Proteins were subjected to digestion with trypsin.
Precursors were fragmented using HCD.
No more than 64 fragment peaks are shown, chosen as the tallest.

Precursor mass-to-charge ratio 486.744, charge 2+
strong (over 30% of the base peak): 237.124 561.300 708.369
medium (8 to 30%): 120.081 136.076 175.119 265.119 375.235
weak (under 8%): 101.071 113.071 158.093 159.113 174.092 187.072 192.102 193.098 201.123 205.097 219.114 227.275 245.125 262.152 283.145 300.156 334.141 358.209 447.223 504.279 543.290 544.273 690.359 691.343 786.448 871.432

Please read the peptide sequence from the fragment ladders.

In neutral form, the 2+ precursor at m/z 486.744 has a mass of 971.473 Da.

y ions: C-terminus first, starting mass water plus a proton (19.018):
y1 175.119: +156.101 = R
y2 262.152: +87.033 = S
y3 375.235: +113.083 = L/I
y4 504.279: +129.044 = E
y5 561.300: +57.021 = G
y6 708.369: +147.069 = F
y7 871.432: +163.063 = Y
The gap from the last y ion to the whole peptide (MH+) is 101.05, which corresponds to T

Peptide matched to the spectrum: TYFGELSR, computed mass 971.471 Da. Caveat: nothing in these steps tells L from I.

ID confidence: 0.99
Peak assignments: 175.119: y1 | 262.152: y2 | 375.235: y3 | 504.279: y4 | 561.300: y5 | 708.369: y6 | 871.432: y7 | 265.119: b2 | 158.093: y1-NH3 | 245.125: y2-NH3 | 358.209: y3-NH3 | 543.290: y5-H2O | 544.273: y5-NH3 | 690.359: y6-H2O | 691.343: y6-NH3 | 237.124: a2 | 187.072: int(GE) | 201.123: int(LS) | 205.097: int(FG) | 300.156: int(GEL) | 334.141: int(FGE) | 447.223: int(FGEL) | 120.081: F immonium | 136.076: Y immonium